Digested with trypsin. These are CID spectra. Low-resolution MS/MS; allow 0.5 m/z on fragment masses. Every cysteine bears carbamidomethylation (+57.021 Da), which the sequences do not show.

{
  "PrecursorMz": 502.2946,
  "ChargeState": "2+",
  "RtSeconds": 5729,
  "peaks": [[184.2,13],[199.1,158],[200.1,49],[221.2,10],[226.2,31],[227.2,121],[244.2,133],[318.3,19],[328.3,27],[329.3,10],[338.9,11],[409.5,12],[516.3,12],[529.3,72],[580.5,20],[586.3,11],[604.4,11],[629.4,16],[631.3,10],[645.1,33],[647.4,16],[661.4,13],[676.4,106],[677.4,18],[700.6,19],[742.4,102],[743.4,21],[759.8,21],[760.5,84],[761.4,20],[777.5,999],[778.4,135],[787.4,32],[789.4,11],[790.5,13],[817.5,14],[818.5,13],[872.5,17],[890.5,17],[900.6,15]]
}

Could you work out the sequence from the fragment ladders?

Precursor m/z = 502.2946, charge = 2+, neutral mass = 1002.575 Da.

The y ions, taken from the C-terminus, build up from water plus a proton (19.018):
y2 244.2: +225.2 = maybe K/Q + P; order not shown
y? 529.3: +285.1 = maybe E + R, or V + W; order not shown
y? 676.4: +147.1 = F
y? 777.5: +101.1 = T
From the last y ion to the whole peptide (MH+): 226.1 = maybe E + P, or L/I + L/I; order not shown

With a proton (1.007) as the starting point, the b ladder from the N-terminus reads:
b2 227.2: +226.2 = maybe E + P, or L/I + L/I; order not shown
b3 328.3: +101.1 = T
b5 604.4: +276.1 = maybe E + F, or E + M(+15.99), or L/I + Y; order not shown
b6 661.4: +57.0 = G
b7 760.5: +99.1 = V
Step from the last b ion to MH+ less water: 225.1 = maybe K/Q + P; order not shown

Given the precursor mass, the b ion at 604.4 and the y ion at 529.3 break bonds that are 129.1 apart: E

Together the steps give <226.2>TFEGV<225.2>, with each open stretch written as its mass.

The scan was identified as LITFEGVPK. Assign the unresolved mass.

LI weighs 226.168, for the gap of 226.2.
PK weighs 225.148, for the gap of 225.2.
Calculated mass 1002.575 Da; observed 1002.575 Da.

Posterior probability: 99%
Ions assigned: 199.1 -> a2, 226.2 -> y2-H2O, 227.2 -> b2, 244.2 -> y2, 328.3 -> b3, 529.3 -> y5, 604.4 -> b5, 661.4 -> b6, 676.4 -> y6, 677.4 -> y6 M+1, 742.4 -> b7-H2O, 743.4 -> b7-H2O M+1, 760.5 -> b7, 761.4 -> b7 M+1, 777.5 -> y7, 778.4 -> y7 M+1